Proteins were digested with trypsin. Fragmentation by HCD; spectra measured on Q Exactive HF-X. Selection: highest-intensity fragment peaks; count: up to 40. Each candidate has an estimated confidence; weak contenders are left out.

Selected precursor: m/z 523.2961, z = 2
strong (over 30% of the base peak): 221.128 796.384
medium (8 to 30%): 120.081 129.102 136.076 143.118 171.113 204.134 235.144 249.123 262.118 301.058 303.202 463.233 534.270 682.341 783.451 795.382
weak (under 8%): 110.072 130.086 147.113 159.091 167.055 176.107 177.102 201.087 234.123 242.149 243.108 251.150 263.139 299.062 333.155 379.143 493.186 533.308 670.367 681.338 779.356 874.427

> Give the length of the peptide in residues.
8 residues long.

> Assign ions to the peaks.
- a2, 235.144
- immonium Y, 136.076
- y1-H2O, 129.102
- y6, 783.451
- immonium H, 110.072
- y1, 147.113
- b2, 263.139
- y5, 670.367
- y1-NH3, 130.086
- y4, 533.308
- immonium W, 159.091

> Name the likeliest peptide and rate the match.
YVLHSLWK
Estimated confidence: 99%
Probable second peptide in the scan: TFNFAC[Carbamidomethyl]VGK, 2+, precursor 522.25. Ions: y2 204.134, b2 249.123, y3 303.202, y4 463.233, y5 534.270, y6 681.338, y7 795.382